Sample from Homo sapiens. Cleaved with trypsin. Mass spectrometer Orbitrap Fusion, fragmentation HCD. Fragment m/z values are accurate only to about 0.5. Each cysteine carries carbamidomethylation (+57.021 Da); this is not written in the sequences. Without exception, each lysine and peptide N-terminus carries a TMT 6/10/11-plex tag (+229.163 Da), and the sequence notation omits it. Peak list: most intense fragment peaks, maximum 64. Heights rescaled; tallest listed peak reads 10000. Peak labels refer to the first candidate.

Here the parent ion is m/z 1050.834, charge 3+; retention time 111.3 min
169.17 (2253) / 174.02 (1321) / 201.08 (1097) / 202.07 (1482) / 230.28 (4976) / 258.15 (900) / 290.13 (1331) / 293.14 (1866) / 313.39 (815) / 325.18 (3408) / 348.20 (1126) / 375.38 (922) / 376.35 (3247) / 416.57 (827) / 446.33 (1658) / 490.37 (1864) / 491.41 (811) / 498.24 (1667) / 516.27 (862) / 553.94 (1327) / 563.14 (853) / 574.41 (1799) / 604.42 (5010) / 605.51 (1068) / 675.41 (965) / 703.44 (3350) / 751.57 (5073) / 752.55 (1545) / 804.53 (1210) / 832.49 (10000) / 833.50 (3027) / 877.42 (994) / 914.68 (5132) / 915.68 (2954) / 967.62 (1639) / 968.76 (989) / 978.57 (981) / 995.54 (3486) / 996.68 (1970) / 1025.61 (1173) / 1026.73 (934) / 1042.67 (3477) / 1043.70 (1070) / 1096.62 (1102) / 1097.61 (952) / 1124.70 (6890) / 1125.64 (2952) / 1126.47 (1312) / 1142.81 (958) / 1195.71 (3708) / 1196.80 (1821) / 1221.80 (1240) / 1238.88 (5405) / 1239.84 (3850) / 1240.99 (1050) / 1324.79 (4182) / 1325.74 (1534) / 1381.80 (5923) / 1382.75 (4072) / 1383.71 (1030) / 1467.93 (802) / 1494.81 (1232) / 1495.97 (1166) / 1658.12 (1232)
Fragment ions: y1 +K 376.35; y2 +N 490.37; y3 +N 604.42; y4 +F 751.57; y5 +Y 914.68; y6 +Q 1042.67; y8 +PV 1238.88; b2 +SE 446.33; b3 +Q 574.41; b4 +E 703.44; b5 +E 832.49; b6 +Y 995.54; b7 +E 1124.70; b8 +A 1195.71; b9 +E 1324.79; b10 +G 1381.80; b11 +I 1494.81; y6-NH3 1025.61; y8-NH3 1221.80; a5 804.53; a6 967.62; a7 1096.62; y14^2 or b6-NH3 978.57; y2 iso1 491.41; y3 iso1 605.51; y4 iso1 752.55; b5 iso1 833.50; y5 iso1 915.68; b6 iso1 996.68; y6-NH3 iso1 1026.73; y6 iso1 1043.70; b7 iso1 1125.64; b8 iso1 1196.80; y8 iso1 1239.84; b9 iso1 1325.74; b10 iso1 1382.75; b11 iso1 1495.97
Candidate: SEQEEYEAEGIAW[+31.9898]EPVQYFNNK, highly likely, 85%
Mods: dioxidation on W13
Monoisotopic mass: 3149.4871 Da
Bonds covered: 17 of 21
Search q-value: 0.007
Source protein: Unconventional myosin-Ic (MYO1C, O00159)
Order not shown by the fragments: S1-E2, A12-E14, P15-V16